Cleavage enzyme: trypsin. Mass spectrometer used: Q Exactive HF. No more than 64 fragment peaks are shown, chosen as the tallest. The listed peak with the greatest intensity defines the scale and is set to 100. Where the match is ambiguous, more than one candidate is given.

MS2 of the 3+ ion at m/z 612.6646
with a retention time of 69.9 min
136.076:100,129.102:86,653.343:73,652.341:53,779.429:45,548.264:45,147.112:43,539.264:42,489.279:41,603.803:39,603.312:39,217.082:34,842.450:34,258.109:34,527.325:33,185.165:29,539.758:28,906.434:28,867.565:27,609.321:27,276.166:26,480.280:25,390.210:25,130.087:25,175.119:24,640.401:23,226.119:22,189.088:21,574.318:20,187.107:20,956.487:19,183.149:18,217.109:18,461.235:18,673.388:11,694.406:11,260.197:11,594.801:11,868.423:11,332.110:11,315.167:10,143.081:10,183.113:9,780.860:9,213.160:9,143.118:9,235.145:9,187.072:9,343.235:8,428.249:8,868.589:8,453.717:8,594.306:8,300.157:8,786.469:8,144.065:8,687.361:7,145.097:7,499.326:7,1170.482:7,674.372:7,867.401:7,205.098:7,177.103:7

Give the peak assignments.
y1 147.112, y2 260.197, y4 480.280, y5 609.321, y7 779.429, b3 315.167, b4 428.249, b5 527.325, b6 640.401, b8 842.450, b9 956.487, y1-H2O 129.102, y1-NH3 130.087, b2-NH3 183.113, a5 499.326, int. ADL 300.157, immonium Y 136.076

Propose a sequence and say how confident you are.
1. KADLVISDNTGIEGYIK, very high
Further peaks fit a co-eluting peptide: TDDYENLDDVYVNTR, 3+, precursor 611.27. Ions: y1 175.119, b2 217.082, y2 276.166, b3 332.110, y3 390.210, y4 489.279, y5 652.341